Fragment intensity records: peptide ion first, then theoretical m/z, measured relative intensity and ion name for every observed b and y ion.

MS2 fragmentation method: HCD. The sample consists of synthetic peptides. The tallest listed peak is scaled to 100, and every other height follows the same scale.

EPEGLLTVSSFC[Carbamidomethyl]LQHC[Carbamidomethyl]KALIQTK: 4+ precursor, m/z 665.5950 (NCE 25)
147.113, 5 <y1>
549.622, 4 <y13³⁺>
549.808, 3 <y9²⁺>
578.632, 4 <y14³⁺>
607.643, 19 <y15³⁺>
639.335, 5 <b6>
640.666, 29 <y16³⁺>
670.379, 3 <y11²⁺>
674.348, 56 <y17³⁺>
712.043, 100 <y18³⁺>
749.738, 6 <y19³⁺>
750.395, 18 <y12²⁺>
768.745, 20 <y20³⁺>
811.759, 12 <y21³⁺>
823.929, 13 <y13²⁺>
839.451, 5 <b8>
867.445, 15 <y14²⁺>
910.961, 45 <y15²⁺>
960.495, 20 <y16²⁺>
1011.019, 13 <y17²⁺>

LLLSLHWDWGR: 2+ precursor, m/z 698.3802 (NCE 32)
175.119, 46 <y1>
227.175, 97 <b2>
340.259, 17 <b3>
418.220, 81 <y3>
427.292, 18 <b4>
428.696, 49 <y6²⁺>
485.238, 11 <y7²⁺>
528.754, 26 <y8²⁺>
533.247, 20 <y4>
585.296, 51 <y9²⁺>
641.838, 13 <y10²⁺>
677.434, 13 <b6>
719.326, 67 <y5>
856.385, 100 <y6>
969.469, 53 <y7>
1056.501, 72 <y8>
1169.585, 37 <y9>

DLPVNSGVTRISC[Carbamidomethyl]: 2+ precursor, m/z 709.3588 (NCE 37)
179.048, 17 <y1>
229.118, 12 <b2>
266.081, 14 <y2>
326.171, 14 <b3>
368.195, 1 <y6²⁺>
379.165, 2 <y3>
425.239, 1 <b4>
440.221, 1 <y8²⁺>
535.266, 6 <y4>
539.282, 1 <b5>
595.303, 8 <y11²⁺>
626.314, 1 <b6>
636.313, 21 <y5>
735.382, 9 <y6>
792.403, 34 <y7>
879.435, 40 <y8>
993.478, 100 <y9>
1039.553, 3 <b10>
1092.547, 25 <y10>
1152.637, 1 <b11>
1189.599, 20 <y11>
1239.669, 1 <b12>

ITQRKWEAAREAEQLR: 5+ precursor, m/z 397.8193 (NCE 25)
144.605, 2 <y2²⁺>
175.119, 53 <y1>
208.634, 2 <y3²⁺>
215.139, 10 <b2>
288.203, 96 <y2>
314.200, 1 <b5²⁺>
314.843, 1 <b7³⁺>
338.522, 2 <b8³⁺>
362.201, 1 <b9³⁺>
407.240, 5 <b6²⁺>
414.235, 2 <b10³⁺>
416.262, 33 <y3>
451.246, 12 <y7²⁺>
453.565, 4 <y11³⁺>
457.249, 24 <b11³⁺>
471.761, 17 <b7²⁺>
480.928, 100 <b12³⁺>
486.765, 15 <y8²⁺>
496.264, 1 <y12³⁺>
507.280, 4 <b8²⁺>
522.283, 25 <y9²⁺>
523.943, 79 <b13³⁺>
545.304, 3 <y4>
548.297, 9 <y13³⁺>
566.629, 9 <b14³⁺>
586.805, 15 <y10²⁺>
590.983, 6 <y14³⁺>
627.394, 2 <b5>
679.844, 5 <y11²⁺>
685.370, 1 <b11²⁺>
720.889, 2 <b12²⁺>
785.410, 4 <b13²⁺>

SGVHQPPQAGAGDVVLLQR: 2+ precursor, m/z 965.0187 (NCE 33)
175.119, 6 <y1>
303.178, 2 <y2>
381.188, 35 <b4>
416.262, 2 <y3>
509.247, 45 <b5>
529.346, 3 <y4>
606.299, 3 <b6>
628.414, 2 <y5>
662.373, 4 <y13²⁺>
710.899, 37 <y14²⁺>
727.482, 16 <y6>
842.509, 3 <y7>
843.458, 1 <y16²⁺>
899.531, 5 <y8>
959.469, 1 <b10>
1027.589, 12 <y10>
1098.627, 10 <y11>
1226.685, 5 <y12>
1323.738, 19 <y13>
1420.791, 100 <y14>
1548.849, 4 <y15>

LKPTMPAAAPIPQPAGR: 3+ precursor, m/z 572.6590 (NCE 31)
175.119, 2 <y1>
200.619, 1 <y4²⁺>
232.140, 1 <y2>
242.186, 4 <b2>
303.178, 1 <y3>
313.174, 33 <y6²⁺>
334.694, 1 <b6²⁺>
339.239, 1 <b3>
369.716, 1 <y7²⁺>
370.212, 2 <b7²⁺>
400.230, 35 <y4>
405.731, 5 <b8²⁺>
418.243, 2 <y8²⁺>
441.249, 5 <b9²⁺>
453.761, 1 <y9²⁺>
489.776, 4 <b10²⁺>
528.289, 4 <y5>
571.327, 2 <b5>
625.342, 100 <y6>
638.845, 1 <y13²⁺>
668.380, 1 <b6>
737.895, 1 <y15²⁺>
738.426, 4 <y7>
739.417, 4 <b7>
810.454, 8 <b8>
835.478, 25 <y8>
881.491, 24 <b9>
906.516, 2 <y9>
977.553, 1 <y10>
978.544, 2 <b10>
1091.628, 5 <b11>
1145.643, 2 <y12>